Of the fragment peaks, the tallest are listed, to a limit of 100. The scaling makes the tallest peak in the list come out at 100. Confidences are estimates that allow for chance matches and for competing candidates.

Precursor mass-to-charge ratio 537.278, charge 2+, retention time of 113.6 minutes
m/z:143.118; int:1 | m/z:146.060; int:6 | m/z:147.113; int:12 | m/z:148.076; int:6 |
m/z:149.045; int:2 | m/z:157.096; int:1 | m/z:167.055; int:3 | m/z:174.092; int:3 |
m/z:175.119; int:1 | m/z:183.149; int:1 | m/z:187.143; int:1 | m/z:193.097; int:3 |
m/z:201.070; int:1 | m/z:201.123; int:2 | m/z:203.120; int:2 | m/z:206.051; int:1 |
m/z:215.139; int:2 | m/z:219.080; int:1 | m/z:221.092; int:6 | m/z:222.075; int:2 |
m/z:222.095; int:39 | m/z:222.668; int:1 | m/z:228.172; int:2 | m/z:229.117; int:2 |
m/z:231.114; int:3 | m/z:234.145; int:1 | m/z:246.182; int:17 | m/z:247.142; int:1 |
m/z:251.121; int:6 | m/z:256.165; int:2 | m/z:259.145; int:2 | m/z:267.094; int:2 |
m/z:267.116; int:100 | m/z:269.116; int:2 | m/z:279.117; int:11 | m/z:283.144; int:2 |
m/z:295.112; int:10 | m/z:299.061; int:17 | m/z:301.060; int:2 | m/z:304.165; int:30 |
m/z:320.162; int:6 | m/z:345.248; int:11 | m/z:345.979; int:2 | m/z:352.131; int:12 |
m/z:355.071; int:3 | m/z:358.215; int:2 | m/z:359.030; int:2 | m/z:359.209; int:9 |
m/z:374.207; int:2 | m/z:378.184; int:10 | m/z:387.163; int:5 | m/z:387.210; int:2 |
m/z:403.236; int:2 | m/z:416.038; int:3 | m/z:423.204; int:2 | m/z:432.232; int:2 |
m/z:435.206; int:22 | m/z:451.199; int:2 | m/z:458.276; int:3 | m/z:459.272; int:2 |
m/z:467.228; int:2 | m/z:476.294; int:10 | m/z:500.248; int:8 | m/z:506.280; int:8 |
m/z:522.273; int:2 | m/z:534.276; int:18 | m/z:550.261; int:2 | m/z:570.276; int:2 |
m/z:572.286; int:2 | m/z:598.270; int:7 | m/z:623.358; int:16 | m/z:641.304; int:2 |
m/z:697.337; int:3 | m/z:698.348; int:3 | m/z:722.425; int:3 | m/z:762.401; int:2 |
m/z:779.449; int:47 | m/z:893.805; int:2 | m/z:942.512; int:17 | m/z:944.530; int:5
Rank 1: MYGVFMVVK - 99%
Formula: C51H80N10O11S2
Calculated mass: 1072.5449 Da
Share of listed intensity explained: 65%
Bonds covered: 8 of 8
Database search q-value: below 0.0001
Organism: Bdellovibrio bacteriovorus
Precursor neutral mass: 1072.541 Da
Order not fixed by the main ion series: none
Assigned peaks: 147.113 y(1), 157.096 internal GV, 193.097 internal YG-CO, 203.120 internal MV-CO, 221.092 internal YG, 228.172 y(2)-H2O, 231.114 internal MV, 246.182 y(2), 247.142 internal VF, 251.121 internal FM-CO, 267.116 a(2), 279.117 internal FM, 295.112 b(2), 304.165 internal GVF, 320.162 internal YGV, 345.248 y(3), 352.131 b(3), 378.184 internal VFM, 423.204 a(4), 435.206 internal GVFM, 451.199 b(4), 459.272 y(4)-NH3, 467.228 internal YGVF, 476.294 y(4), 570.276 a(5), 598.270 b(5), 623.358 y(5), 722.425 y(6), 779.449 y(7), 942.512 y(8)

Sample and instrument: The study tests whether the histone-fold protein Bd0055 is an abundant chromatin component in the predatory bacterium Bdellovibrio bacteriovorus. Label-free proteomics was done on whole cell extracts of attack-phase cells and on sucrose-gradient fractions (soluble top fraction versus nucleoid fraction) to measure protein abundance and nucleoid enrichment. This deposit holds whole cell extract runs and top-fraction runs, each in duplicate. The sample: organism: Bdellovibrio bacteriovorus; material: cells; extract: whole cell extract; method: Q Exactive, HCD, 120 min gradient. Proteolytic enzyme: trypsin. How were the ions fragmented? By HCD.